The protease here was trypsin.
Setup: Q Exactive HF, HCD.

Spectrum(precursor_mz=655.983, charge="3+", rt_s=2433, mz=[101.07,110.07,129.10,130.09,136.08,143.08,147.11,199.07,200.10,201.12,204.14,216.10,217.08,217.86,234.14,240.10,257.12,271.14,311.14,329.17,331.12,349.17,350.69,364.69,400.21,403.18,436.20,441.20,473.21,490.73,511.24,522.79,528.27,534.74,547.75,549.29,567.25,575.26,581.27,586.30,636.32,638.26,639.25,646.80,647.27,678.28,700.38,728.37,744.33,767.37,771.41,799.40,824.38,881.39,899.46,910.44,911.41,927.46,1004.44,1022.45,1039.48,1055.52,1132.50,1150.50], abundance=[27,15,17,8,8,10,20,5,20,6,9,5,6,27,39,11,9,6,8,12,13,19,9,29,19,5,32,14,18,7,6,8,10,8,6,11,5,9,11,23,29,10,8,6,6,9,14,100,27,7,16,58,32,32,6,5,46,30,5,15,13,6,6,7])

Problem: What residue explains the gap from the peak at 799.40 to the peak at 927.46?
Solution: Spacing 128.06 -> glutamine (Q), residue mass 128.06.

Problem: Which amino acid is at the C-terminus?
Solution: K = lysine.

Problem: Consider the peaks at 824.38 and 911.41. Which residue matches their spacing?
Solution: The observed gap, 87.03, agrees with the residue mass of serine (S), 87.03.

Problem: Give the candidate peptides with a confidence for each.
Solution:
* NRSDIAAAQQSGMSLSN[Deamidated]SK, probability 99%

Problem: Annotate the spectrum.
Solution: y1 at 147.11 | y2 at 234.14 | y3 at 349.17 | y4 at 436.20 | y5 at 549.29 | y6 at 636.32 | y7 at 767.37 | y8 at 824.38 | y9 at 911.41 | y10 at 1039.48 | b4 at 473.21 | b5 at 586.30 | b6++ at 329.17 | b7 at 728.37 | b7++ at 364.69 | b8 at 799.40 | b8++ at 400.21 | b9 at 927.46 | b10 at 1055.52 | b10++ at 528.27 | y1-H2O at 129.10 | y1-NH3 at 130.09 | y10-NH3 at 1022.45 | y10-H2O++ at 511.24 | y11-NH3 at 1150.50 | y11-H2O++ at 575.26 | y13-NH3++ at 646.80 | b9-NH3 at 910.44 | a7 at 700.38 | a8 at 771.41 | a9 at 899.46 | AA internal at 143.08 | AQ internal at 200.10 | SL internal at 201.12 | QS internal at 216.10 | QQ internal at 257.12 | AAQ internal at 271.14 | SLSN[Deamidated] internal at 403.18 | immonium Q at 101.07

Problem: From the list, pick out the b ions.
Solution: b4, b5, b6, b7, b8, b9 and b10.

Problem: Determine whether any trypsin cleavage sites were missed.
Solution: 1, after R2.

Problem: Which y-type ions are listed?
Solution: y1, y2, y3, y4, y5, y6, y7, y8, y9 and y10.

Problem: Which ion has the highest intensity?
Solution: m/z: 728.37 | Ion: b7 | Description: the first 7 residues (NRSDIAA), charge 1+